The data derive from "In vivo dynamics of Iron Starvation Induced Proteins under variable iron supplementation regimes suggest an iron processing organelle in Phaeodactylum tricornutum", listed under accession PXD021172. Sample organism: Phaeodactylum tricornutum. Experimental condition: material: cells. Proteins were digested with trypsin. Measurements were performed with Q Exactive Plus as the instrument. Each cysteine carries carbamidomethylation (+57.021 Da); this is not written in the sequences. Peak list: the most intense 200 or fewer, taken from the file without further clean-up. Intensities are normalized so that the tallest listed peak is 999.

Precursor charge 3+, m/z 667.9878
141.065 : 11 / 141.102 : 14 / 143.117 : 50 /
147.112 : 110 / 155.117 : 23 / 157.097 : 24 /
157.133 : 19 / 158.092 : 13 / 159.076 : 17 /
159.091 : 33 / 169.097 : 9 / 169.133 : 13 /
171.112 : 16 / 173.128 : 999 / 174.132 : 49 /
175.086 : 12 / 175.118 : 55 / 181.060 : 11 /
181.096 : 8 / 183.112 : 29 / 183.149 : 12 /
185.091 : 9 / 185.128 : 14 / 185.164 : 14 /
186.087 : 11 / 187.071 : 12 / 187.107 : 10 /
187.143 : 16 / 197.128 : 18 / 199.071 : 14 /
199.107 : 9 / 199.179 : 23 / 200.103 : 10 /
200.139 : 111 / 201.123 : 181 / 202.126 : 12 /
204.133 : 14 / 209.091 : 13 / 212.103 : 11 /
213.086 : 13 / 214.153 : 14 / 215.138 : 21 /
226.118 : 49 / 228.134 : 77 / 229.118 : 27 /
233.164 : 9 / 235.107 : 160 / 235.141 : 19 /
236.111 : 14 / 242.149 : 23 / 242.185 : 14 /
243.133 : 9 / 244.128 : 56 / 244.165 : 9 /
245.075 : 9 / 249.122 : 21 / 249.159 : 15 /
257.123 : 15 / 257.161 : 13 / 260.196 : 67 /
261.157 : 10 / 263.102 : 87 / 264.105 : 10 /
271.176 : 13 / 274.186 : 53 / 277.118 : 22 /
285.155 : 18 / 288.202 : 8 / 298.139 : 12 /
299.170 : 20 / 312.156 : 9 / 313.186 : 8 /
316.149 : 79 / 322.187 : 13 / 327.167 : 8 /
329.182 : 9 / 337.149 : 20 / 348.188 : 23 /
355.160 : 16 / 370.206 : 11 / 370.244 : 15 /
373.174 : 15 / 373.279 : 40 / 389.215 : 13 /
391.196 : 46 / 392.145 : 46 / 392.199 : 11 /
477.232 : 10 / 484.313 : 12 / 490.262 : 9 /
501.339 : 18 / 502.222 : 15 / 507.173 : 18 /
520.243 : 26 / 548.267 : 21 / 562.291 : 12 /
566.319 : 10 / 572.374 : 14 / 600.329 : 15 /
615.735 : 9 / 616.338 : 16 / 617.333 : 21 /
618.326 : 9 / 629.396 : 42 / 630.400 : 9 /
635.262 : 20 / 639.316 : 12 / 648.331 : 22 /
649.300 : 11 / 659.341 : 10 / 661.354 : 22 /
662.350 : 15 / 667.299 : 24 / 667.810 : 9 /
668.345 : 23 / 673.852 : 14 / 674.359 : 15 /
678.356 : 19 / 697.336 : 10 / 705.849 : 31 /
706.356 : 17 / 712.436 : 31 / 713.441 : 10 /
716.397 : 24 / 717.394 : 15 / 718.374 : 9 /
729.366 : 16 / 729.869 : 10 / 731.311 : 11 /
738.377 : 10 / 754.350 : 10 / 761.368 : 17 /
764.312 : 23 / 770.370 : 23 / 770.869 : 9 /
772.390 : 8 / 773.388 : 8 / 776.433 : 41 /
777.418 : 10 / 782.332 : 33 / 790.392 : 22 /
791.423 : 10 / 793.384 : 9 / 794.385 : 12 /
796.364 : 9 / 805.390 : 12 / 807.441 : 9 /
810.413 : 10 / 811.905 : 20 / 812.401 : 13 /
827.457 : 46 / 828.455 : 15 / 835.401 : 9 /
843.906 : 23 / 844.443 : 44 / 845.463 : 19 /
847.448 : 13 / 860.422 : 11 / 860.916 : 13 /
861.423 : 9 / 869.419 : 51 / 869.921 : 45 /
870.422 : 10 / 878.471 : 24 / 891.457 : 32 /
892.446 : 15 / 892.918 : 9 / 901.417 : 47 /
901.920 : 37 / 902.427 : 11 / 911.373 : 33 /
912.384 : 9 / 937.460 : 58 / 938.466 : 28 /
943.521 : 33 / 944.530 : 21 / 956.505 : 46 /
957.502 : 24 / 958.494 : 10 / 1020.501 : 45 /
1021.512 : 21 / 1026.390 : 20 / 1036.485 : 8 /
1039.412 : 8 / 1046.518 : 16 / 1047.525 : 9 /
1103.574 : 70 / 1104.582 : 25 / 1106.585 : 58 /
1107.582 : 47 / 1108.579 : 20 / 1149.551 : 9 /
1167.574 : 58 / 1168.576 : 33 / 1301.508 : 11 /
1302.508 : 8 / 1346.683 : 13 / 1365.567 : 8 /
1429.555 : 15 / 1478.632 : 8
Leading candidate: SIDFEDKFEDM(ox)GAQLIK (99%)
Error: +0.7 ppm | Cleavages seen: 15 of 16 | Species: Phaeodactylum tricornutum | Measured neutral mass: 2000.942 Da
Peak annotations: 147.112 -> y1, 260.196 -> y2, 373.279 -> y3, 187.143 -> y3 2+, 501.339 -> y4, 572.374 -> y5, 629.396 -> y6, 776.433 -> y7, 891.457 -> y8, 1020.501 -> y9, 1167.574 -> y10, 648.331 -> y11 2+, 705.849 -> y12 2+, 770.370 -> y13 2+, 843.906 -> y14 2+, 901.417 -> y15 2+, 201.123 -> b2, 316.149 -> b3, 242.185 -> y2-H2O, 484.313 -> y4-NH3, 712.436 -> y7-CH4SO, 827.457 -> y8-CH4SO, 956.505 -> y9-CH4SO, 1103.574 -> y10-CH4SO, 1149.551 -> y10-H2O, 616.338 -> y11-CH4SO 2+, 1346.683 -> y12-CH4SO, 673.852 -> y12-CH4SO 2+, 697.336 -> y12-NH3 2+, 761.368 -> y13-H2O 2+, 811.905 -> y14-CH4SO 2+, 869.419 -> y15-CH4SO 2+, 183.112 -> b2-H2O, 298.139 -> b3-H2O, 173.128 -> a2, 200.103 -> internal AQ, 214.153 -> internal QL-CO, 229.118 -> internal ID, 235.107 -> internal DF-CO, 242.149 -> internal QL, 244.128 -> internal DK, 245.075 -> internal ED, 249.122 -> internal FE-CO, 257.123 -> internal GAQ, 263.102 -> internal DF, 277.118 -> internal FE, 313.186 -> internal AQL, 370.206 -> internal GAQL, 391.196 -> internal DKF, 392.145 -> internal DFE, 507.173 -> internal DFED, 174.132 -> a2 isotope, 202.126 -> b2 isotope, 236.111 -> internal DF-CO isotope, 264.105 -> internal DF isotope, 392.199 -> internal DKF isotope, 630.400 -> y6 isotope, 674.359 -> y12-CH4SO 2+ isotope, 706.356 -> y12 2+ isotope, 713.441 -> y7-CH4SO isotope, 770.869 -> y13 2+ isotope, 812.401 -> y14-CH4SO 2+ isotope, 828.455 -> y8-CH4SO isotope, 869.921 -> y15-CH4SO 2+ isotope, 870.422 -> y15-CH4SO 2+ 2nd isotope, 901.920 -> y15 2+ isotope, 902.427 -> y15 2+ 2nd isotope, 957.502 -> y9-CH4SO isotope, 1021.512 -> y9 isotope, 1104.582 -> y10-CH4SO isotope, 1168.576 -> y10 isotope